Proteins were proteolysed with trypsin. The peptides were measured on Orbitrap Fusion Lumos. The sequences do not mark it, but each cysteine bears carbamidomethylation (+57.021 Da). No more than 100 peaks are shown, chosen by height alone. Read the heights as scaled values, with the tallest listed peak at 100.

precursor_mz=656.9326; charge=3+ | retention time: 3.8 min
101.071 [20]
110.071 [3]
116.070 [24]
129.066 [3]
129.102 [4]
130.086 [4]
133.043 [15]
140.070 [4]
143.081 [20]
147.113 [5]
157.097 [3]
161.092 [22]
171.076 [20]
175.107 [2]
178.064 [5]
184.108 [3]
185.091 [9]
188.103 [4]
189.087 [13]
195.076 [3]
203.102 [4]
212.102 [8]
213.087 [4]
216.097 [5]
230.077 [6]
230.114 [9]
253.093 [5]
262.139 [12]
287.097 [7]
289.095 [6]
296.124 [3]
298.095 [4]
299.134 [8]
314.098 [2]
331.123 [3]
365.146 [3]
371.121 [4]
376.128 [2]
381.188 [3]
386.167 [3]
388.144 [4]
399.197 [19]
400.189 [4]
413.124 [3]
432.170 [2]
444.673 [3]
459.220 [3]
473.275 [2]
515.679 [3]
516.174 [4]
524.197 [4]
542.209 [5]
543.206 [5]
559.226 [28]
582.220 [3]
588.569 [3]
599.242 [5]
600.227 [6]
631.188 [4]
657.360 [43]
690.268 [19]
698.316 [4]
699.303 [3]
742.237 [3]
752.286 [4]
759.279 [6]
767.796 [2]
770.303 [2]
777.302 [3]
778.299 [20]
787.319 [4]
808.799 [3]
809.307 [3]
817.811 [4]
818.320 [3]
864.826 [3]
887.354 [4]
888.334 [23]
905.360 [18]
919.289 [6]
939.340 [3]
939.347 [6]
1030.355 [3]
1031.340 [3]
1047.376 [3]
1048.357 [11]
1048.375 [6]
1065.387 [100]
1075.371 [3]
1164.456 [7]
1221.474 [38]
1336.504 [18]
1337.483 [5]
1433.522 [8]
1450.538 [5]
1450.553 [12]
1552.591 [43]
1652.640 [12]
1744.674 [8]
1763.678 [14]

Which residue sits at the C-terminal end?
It is lysine (K).

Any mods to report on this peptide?
No reportable modification.

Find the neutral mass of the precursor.
Neutral mass: 1967.776 Da; formula: (m/z − 1.00728) × 3.

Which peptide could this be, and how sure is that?
STQTTNDGVCQSMCHDK
Estimated probability: 99%
Other candidates: none in contention

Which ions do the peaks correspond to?
1065.387  y8+
1552.591  b14-H2O+
1221.474  y10+
559.226  y4+
888.334  y7-NH3+
161.092  a2+
171.076  b2-H2O+
101.071  Imm-Q
399.197  y3+
690.268  y5+
905.360  y7+
1336.504  y11+
133.043  Imm-C(cam)
1763.678  y15-NH3+
189.087  b2+
1450.553  y12+
1652.640  y14+
262.139  y2+
1048.357  y8-NH3+
185.091  internal TT-H2O
230.114  internal TQ
1433.522  y12-NH3+
212.102  internal TQ-H2O
299.134  b3-H2O+
287.097  internal NDG
1164.456  y9+
230.077  internal ND
289.095  internal CQ
253.093  internal HD
147.113  y1+
216.097  internal TN
130.086  y1-NH3+
129.102  y1-H2O+
188.103  internal TN-CO
787.319  b8-H2O+
203.102  internal TT
298.095  internal CH
887.354  y7-H2O+
388.144  internal TNDG
524.197  y8-H2O++
157.097  internal GV
110.071  Imm-H
413.124  internal CHD
331.123  internal TND
777.302  y6+
381.188  y3-H2O+
444.673  y7-NH3++
386.167  internal NDGV
1047.376  y8-H2O+
376.128  internal CQS
432.170  internal TTND
175.107  internal TT-CO

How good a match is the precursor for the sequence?
Taking 656.9330 as the calculated m/z, the error equals -0.6 ppm.